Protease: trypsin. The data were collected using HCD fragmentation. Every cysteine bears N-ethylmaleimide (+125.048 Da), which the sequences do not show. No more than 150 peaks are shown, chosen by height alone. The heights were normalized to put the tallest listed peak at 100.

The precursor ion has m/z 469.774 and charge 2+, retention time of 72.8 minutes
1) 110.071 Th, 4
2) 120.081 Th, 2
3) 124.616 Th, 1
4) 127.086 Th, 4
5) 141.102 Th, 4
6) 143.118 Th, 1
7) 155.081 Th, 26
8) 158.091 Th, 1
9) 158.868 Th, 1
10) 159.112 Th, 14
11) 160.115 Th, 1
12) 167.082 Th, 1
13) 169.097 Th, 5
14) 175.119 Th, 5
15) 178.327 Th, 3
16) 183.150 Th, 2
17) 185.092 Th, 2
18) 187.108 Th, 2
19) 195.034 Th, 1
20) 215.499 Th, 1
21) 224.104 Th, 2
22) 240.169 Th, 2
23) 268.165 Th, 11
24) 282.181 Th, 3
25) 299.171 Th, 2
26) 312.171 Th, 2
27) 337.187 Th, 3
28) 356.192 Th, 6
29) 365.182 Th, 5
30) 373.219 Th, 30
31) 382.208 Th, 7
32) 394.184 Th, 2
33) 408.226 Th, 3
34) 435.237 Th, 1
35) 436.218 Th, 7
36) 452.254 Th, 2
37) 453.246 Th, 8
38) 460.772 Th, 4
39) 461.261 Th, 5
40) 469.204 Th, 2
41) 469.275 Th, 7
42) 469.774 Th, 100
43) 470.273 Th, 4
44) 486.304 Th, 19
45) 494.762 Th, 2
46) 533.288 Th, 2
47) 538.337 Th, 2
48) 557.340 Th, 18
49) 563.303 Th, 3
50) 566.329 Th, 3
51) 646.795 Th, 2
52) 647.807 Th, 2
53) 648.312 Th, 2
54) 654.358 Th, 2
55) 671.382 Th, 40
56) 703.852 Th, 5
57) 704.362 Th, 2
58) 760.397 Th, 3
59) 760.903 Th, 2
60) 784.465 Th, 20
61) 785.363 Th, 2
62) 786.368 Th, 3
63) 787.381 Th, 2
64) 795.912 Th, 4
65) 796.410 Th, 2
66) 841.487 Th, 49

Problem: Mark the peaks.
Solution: 127.086 is a2; 155.081 is b2; 158.091 is y1-NH3; 175.119 is y1; 240.169 is a3; 268.165 is b3; 282.181 is int ALP; 299.171 is int LNA; 356.192 is y3-NH3; 365.182 is b4-NH3; 373.219 is y3; 382.208 is b4; 435.237 is b5-H2O; 436.218 is b5-NH3; 453.246 is b5; 460.772 is precursor-H2O^2; 461.261 is precursor-NH3^2; 469.774 is precursor^2; 470.273 is precursor^2 13C; 486.304 is y4; 538.337 is a6; 557.340 is y5; 566.329 is b6; 654.358 is y6-NH3; 671.382 is y6; 784.465 is y7; 841.487 is y8

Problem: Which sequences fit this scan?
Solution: PGLNALPTR 0.99

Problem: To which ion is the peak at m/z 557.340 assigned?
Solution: mz=557.340; ion=y5; description=the last 5 residues (ALPTR), charge 1+

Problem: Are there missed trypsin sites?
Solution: There are none.

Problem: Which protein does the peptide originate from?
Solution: BY PROTMAP: gi|472585495|gb|EMS23049.1| regulator of chromosome condensation [Rhodosporidium toruloides NP11] gi|647399391|emb|CDR44129.1| RHTO0S09e00232g1_1 [Rhodosporidium toruloides] (FGENESH: predicted gene_11.330, A0A0K3CM03, Rhodotorula toruloides), residues 121 to 129.